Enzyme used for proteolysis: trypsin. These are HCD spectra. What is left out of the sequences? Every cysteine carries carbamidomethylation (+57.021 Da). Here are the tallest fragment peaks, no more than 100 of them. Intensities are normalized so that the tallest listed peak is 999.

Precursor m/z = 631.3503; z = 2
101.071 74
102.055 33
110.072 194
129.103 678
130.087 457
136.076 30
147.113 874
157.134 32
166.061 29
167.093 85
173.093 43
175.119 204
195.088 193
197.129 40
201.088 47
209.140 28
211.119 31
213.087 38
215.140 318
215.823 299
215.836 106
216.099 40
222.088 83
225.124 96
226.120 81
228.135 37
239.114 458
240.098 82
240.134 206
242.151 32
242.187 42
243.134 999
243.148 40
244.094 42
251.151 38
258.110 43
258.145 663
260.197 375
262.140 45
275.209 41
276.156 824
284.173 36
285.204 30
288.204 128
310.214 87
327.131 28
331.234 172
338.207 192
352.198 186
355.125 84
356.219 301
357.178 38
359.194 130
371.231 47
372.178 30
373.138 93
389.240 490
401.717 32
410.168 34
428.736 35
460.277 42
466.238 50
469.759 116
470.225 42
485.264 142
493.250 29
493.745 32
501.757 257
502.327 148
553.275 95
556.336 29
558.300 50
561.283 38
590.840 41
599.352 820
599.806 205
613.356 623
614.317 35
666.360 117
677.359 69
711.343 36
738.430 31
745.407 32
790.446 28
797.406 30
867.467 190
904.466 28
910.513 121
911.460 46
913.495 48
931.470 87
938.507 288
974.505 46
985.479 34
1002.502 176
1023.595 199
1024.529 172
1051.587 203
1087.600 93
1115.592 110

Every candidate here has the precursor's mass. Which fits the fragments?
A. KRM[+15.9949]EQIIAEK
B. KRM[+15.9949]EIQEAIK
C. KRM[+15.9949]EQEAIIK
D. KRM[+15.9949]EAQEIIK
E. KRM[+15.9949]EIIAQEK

Selected: B, KRM[+15.9949]EIQEAIK.

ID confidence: 99%
Labelled peaks: {"y1 +K": 147.113, "y2 +I": 260.197, "y3 +A": 331.234, "y4 +E": 460.277, "b2 +KR": 285.204, "b4 +M[+15.9949]E": 561.283, "b6²⁺ +IQ": 401.717, "b7 +E": 931.470, "b7²⁺": 466.238, "b8 +A": 1002.502, "b8²⁺": 501.757, "b9 +I": 1115.592, "b9²⁺": 558.300, "y1-H2O": 129.103, "y1-NH3": 130.087, "y2-H2O": 242.187, "y8-CH4SO": 913.495, "b6-CH4SO": 738.430, "b7-CH4SO": 867.467, "b8-CH4SO": 938.507, "b8-NH3": 985.479, "b9-CH4SO": 1051.587, "a8": 974.505, "a9": 1087.600, "parent-CH4SO²⁺": 599.352, "immonium Q": 101.071, "immonium E": 102.055}